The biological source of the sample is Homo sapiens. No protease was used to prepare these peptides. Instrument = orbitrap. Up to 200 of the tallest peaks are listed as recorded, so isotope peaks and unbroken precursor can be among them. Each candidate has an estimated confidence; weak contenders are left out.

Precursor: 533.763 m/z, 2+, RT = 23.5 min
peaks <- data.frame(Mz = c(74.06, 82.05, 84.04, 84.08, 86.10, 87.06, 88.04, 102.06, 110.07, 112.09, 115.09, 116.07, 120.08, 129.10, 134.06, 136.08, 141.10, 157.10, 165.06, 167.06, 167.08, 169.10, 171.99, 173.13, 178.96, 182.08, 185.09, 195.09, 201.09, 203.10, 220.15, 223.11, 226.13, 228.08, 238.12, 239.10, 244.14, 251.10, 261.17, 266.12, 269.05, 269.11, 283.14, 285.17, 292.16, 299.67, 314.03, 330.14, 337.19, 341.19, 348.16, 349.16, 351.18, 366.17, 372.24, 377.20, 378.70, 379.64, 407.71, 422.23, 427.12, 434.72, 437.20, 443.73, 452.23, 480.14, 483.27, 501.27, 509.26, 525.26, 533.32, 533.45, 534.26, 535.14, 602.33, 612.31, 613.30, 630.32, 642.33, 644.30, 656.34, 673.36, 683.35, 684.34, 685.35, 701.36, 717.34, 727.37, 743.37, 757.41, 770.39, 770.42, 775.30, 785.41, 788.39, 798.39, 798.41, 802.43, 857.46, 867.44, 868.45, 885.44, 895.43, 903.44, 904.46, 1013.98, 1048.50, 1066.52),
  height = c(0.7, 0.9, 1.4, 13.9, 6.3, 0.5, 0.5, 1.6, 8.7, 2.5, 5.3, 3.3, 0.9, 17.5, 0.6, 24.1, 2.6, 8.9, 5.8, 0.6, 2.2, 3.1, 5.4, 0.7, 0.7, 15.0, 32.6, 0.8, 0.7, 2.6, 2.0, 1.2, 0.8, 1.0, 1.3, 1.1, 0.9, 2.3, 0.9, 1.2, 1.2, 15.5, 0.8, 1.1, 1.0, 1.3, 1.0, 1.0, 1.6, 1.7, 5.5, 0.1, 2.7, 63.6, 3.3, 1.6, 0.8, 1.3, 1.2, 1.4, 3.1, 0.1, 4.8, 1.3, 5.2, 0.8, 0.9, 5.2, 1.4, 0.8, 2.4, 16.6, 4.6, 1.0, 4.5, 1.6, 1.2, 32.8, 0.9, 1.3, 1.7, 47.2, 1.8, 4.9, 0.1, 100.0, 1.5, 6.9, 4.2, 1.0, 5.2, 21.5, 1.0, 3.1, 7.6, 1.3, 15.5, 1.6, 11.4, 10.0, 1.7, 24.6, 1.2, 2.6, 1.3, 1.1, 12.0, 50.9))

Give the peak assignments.
84.04 -> imm. E-18; 84.08 -> imm. K-17; 102.06 -> imm. E; 112.09 -> imm. R-17; 136.08 -> imm. Y; 141.10 -> internal AP-28; 157.10 -> internal PS-28; 167.08 -> internal PS-18; 169.10 -> internal AP; 182.08 -> y1; 185.09 -> internal PS; 201.09 -> internal EA; 244.14 -> b2; 251.10 -> y2-18; 269.11 -> y2; 348.16 -> y3-18; 349.16 -> y3-18 13C; 351.18 -> b6(2+); 366.17 -> y3; 372.24 -> b3; 437.20 -> y4; 483.27 -> b4-18; 501.27 -> b4; 602.33 -> a5; 612.31 -> b5-18; 613.30 -> b5-17; 630.32 -> b5; 673.36 -> a6; 683.35 -> b6-18; 684.34 -> b6-17; 701.36 -> b6; 770.42 -> a7; 798.41 -> b7; 867.44 -> b8-18; 885.44 -> b8; 1066.52 -> p

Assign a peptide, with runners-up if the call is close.
RSKEEAPSY, high, 99%